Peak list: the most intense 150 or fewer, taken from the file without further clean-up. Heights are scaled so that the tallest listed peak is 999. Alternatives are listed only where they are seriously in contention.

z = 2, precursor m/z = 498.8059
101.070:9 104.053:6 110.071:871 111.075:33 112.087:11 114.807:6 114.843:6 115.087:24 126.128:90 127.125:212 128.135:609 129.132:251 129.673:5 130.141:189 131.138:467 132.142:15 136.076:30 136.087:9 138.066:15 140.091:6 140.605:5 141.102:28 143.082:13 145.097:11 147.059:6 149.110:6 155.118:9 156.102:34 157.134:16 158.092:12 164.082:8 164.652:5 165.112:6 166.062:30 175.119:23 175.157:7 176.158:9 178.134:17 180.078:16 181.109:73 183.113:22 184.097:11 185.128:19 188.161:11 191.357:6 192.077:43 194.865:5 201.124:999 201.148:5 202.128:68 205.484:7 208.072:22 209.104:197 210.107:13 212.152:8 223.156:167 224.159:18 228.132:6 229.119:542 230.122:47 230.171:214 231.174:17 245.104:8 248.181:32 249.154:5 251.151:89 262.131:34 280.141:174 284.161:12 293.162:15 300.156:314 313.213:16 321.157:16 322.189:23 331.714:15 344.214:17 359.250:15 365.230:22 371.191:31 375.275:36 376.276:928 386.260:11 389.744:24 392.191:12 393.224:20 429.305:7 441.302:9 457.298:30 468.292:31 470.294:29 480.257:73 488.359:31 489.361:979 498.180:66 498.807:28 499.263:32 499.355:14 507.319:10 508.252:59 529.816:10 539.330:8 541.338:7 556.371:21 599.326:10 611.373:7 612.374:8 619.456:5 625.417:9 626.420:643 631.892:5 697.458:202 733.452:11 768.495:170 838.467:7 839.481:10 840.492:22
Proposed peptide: DIAAHIK(+229.16)
Conf.: 0.95
Modified residues: a TMT 6/10/11-plex tag on K7
Chemical formula: C42[13C]4H78N11[15N]O12
Share of listed intensity explained: 89%
Bond coverage: 5 of 6
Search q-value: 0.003
Observed mass: 995.597 Da
Order taken from the database: D1-I2
Peak labels: 110.071 -> imm. H, 111.075 -> imm. H iso1, 115.087 -> internal AA-CO, 126.128 -> tag reporter, 127.125 -> tag reporter, 128.135 -> tag reporter, 129.132 -> tag reporter, 130.141 -> tag reporter, 131.138 -> tag reporter, 132.142 -> tag reporter iso1, 143.082 -> internal AA, 157.134 -> internal IA-CO, 181.109 -> internal AH-CO, 185.128 -> internal IA, 201.124 -> a2, 202.128 -> a2 iso1, 209.104 -> internal AH, 210.107 -> internal AH iso1, 223.156 -> internal HI-CO, 224.159 -> internal HI-CO iso1, 229.119 -> b2, 230.122 -> b2 iso1, 230.171 -> intact tag, 231.174 -> intact tag iso1, 251.151 -> internal HI, 280.141 -> internal AAH, 300.156 -> b3, 322.189 -> internal AHI, 359.250 -> y1-NH3, 371.191 -> b4, 376.276 -> y1, 393.224 -> internal IAAH, 480.257 -> a5, 489.361 -> y2, 498.807 -> parent++, 508.252 -> b5, 626.420 -> y3, 697.458 -> y4, 768.495 -> y5

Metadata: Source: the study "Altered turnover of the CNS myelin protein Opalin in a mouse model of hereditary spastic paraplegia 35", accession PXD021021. Origin (species): Mus musculus. Experimental condition: material: brain myelin; mixed conditions: wild type and FA2H knockout at 6, 13 and 17 months. Digestion was done with trypsin. MS/MS acquired on LTQ Orbitrap Velos. Fragment m/z values are singly charged equivalents where a charge could be assigned, and as recorded otherwise.